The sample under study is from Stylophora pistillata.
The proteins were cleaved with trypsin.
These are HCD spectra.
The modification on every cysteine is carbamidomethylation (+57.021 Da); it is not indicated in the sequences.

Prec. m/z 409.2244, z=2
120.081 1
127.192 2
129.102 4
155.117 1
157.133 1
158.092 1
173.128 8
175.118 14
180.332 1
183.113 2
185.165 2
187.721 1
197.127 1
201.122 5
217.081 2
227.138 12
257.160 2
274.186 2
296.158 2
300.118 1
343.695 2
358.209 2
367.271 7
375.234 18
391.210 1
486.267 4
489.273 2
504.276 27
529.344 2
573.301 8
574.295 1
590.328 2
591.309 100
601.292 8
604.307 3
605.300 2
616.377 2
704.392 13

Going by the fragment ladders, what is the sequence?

The precursor m/z of 409.2244 at charge 2+ translates to a neutral mass of 816.434 Da.

y ladder from the C-terminus, baseline water + proton = 19.018:
y1 175.118: +156.100 = R
y2 274.186: +99.068 = V
y3 375.234: +101.048 = T
y4 504.276: +129.042 = E
y5 591.309: +87.033 = S
y6 704.392: +113.083 = L/I
The whole peptide (MH+) lies 113.05 above the last y ion, matching A with the terminal +42.01

Answer: the peptide is [Acetyl]-ALSETVR, with calculated mass 816.434 Da. Note that the steps do not separate L from I.

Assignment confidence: 99%
Labelled peaks: y1+ = 175.118, y2+ = 274.186, y3+ = 375.234, y4+ = 504.276, y5+ = 591.309, y5++ = 296.158, y6+ = 704.392, b2+ = 227.138, y1-NH3+ = 158.092, y2-NH3+ = 257.160, y3-NH3+ = 358.209, y4-H2O+ = 486.267, y5-H2O+ = 573.301, y6-H2O++ = 343.695, int(LS-CO) = 173.128, int(LS-H2O) = 183.113, int(LS) = 201.122, int(SE) = 217.081